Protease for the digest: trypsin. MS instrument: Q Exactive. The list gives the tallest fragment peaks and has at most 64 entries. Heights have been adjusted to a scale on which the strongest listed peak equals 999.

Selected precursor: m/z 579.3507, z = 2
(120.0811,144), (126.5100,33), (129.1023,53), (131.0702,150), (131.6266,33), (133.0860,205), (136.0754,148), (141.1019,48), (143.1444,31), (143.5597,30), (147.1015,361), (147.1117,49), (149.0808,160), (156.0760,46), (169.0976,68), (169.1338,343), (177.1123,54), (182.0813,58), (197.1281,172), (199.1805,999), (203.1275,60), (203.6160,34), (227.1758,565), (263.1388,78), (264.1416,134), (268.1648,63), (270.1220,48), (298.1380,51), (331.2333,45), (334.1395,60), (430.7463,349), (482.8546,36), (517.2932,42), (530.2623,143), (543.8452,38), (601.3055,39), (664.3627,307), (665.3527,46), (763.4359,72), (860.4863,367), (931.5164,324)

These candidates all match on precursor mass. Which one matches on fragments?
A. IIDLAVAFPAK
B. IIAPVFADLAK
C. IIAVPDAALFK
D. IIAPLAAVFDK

B
Count of matched b and y ions: 3 for A, 9 for B, 6 for C and 6 for D.

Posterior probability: 0.99
Assignments: {"147.11": "y1", "331.23": "y3", "517.29": "y5", "664.36": "y6", "763.44": "y7", "860.49": "y8", "430.75": "y8^2", "931.52": "y9", "227.18": "b2", "129.10": "y1-H2O", "199.18": "a2", "141.10": "int AP-CO", "169.10": "int AP", "169.13": "int PV-CO", "197.13": "int PV", "268.16": "int APV", "334.14": "int FAD", "530.26": "int PVFAD", "120.08": "imm. F"}